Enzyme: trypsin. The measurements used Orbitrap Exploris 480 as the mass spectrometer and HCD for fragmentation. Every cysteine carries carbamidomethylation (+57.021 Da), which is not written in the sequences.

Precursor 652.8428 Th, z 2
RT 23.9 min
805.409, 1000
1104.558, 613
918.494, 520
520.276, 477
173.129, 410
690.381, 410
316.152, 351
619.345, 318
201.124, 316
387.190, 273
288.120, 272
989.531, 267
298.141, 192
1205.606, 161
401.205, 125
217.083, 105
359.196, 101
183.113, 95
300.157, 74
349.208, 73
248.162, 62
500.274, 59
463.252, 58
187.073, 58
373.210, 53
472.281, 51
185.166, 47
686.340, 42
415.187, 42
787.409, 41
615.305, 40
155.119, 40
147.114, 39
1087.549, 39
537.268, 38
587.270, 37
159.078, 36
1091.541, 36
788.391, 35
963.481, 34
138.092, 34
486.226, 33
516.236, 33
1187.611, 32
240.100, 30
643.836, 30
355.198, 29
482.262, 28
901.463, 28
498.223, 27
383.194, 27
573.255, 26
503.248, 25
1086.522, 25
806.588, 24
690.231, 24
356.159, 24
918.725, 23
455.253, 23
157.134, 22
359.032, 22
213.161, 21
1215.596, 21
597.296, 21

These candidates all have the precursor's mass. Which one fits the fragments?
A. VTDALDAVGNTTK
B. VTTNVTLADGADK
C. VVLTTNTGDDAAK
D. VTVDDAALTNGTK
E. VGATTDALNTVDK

VTDALDAVGNTTK, listed as A. Matched fragment ions of the b and y series: 18 for A, 4 for B, 3 for C, 7 for D and 2 for E.

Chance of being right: 0.99
Marked peaks: y1 at 147.114; int DA-CO at 159.078; a2 at 173.129; b2-H2O at 183.113; int DA at 187.073; b2 at 201.124; int TD at 217.083; y2 at 248.162; int TDA at 288.120; b3-H2O at 298.141; int DAL at 300.157; b3 at 316.152; y3 at 349.208; a4 at 359.196; b4 at 387.190; int TDAL at 401.205; int DALD at 415.187; y4 at 463.252; a5 at 472.281; b5-H2O at 482.262; b5 at 500.274; y5-NH3 at 503.248; y5 at 520.276; b6-H2O at 597.296; b6 at 615.305; y6 at 619.345; prec-H2O^2 at 643.836; b7 at 686.340; y7 at 690.381; y8 at 805.409; y9-NH3 at 901.463; y9 at 918.494; y10 at 989.531; y11 at 1104.558; y12 at 1205.606